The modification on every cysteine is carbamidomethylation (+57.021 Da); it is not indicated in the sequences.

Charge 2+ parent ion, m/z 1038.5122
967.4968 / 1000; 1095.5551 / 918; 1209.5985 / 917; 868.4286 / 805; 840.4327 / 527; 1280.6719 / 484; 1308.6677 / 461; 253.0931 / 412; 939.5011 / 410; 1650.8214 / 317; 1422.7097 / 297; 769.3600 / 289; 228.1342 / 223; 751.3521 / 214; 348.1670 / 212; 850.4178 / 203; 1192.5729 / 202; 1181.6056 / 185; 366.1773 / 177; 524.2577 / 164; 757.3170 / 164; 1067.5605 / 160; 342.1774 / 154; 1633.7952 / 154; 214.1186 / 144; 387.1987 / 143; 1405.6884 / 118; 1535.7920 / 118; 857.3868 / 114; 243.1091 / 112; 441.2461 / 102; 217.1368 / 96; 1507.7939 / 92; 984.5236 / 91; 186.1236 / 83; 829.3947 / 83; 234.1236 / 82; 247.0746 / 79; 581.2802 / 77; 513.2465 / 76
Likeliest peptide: RTEHGSTVVQNVNIDMIY (confidence 99%)
Error: -0.4 ppm
Explained intensity: 86%
Bond coverage: 12 of 17
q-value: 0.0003
From protein: Probable citrate synthase, mitochondrial (cts-1, P34575)
Taxon: Caenorhabditis elegans
Neutral mass: 2075.010 Da
Ion assignments: 387.1987 = b3; 524.2577 = b4; 581.2802 = b5; 769.3600 = b7; 868.4286 = b8; 967.4968 = b9; 1095.5551 = b10; 1209.5985 = b11; 1308.6677 = b12; 1422.7097 = b13; 1535.7920 = b14; 1650.8214 = b15; 751.3521 = b7-H2O; 850.4178 = b8-H2O; 1192.5729 = b11-NH3; 1405.6884 = b13-NH3; 1633.7952 = b15-NH3; 840.4327 = a8; 939.5011 = a9; 1067.5605 = a10; 1181.6056 = a11; 1280.6719 = a12; 1507.7939 = a14; 186.1236 = int NV-CO; 214.1186 = int NV; 228.1342 = int VQ; 243.1091 = int QN; 247.0746 = int DM; 342.1774 = int VQN; 441.2461 = int VVQN

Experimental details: The sample material stems from Caenorhabditis elegans. Conditions of this sample: strain: syp-4::ha(ie29); gfp::cosa-1(meIs8); genotype: HA-tagged SYP-4, GFP-tagged COSA-1; material: meiotic nuclei from germline; time: young adult (48 hours after L1); medium: peptone-enriched nematode growth medium with E. coli OP50; treatment: bait: anti-HA antibody (SYP-4::HA); extract: anti-HA immunoprecipitation, in-gel digestion. Peptides were produced with chymotrypsin as the protease.